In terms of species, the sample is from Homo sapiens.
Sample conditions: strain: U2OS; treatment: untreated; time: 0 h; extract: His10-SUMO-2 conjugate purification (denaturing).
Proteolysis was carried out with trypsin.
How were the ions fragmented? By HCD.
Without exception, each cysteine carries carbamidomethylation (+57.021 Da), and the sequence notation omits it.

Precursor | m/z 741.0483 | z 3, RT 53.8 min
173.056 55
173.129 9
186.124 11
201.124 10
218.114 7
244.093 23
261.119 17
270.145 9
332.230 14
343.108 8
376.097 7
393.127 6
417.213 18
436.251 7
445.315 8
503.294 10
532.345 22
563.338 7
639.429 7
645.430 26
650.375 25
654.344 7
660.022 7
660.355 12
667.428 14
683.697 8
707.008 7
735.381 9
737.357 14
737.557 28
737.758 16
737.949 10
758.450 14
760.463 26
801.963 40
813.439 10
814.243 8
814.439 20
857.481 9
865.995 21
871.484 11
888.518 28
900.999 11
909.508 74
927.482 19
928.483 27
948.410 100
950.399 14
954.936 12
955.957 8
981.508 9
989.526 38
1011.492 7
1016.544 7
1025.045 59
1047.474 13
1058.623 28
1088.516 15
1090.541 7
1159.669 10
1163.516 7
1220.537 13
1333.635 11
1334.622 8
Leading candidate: [Carbamyl]-EACSQSSRLTGLQDISIGKK, 99%
Precursor mass error: +2.8 ppm; Protein: Zinc finger protein 445 (ZNF445, P59923); Residues: 957-976
Fragment matches:
* 173.056 = b1
* 173.129 = int IS-CO
* 186.124 = int GK
* 201.124 = int IS
* 244.093 = b2
* 332.230 = y3
* 436.251 = y8-NH3^2
* 445.315 = y4
* 532.345 = y5
* 645.430 = y6
* 660.022 = y18^3
* 660.355 = y18^3 13C
* 683.697 = y19^3
* 735.381 = p-NH3^3
* 758.450 = y14^2
* 760.463 = y7
* 801.963 = y15^2
* 857.481 = y16-NH3^2
* 865.995 = y16^2
* 871.484 = y8-NH3
* 888.518 = y8
* 900.999 = y17-NH3^2
* 909.508 = y17^2
* 989.526 = y18^2
* 1025.045 = y19^2
* 1058.623 = y10
* 1159.669 = y11
* 1163.516 = b10
* 1220.537 = b11
* 1333.635 = b12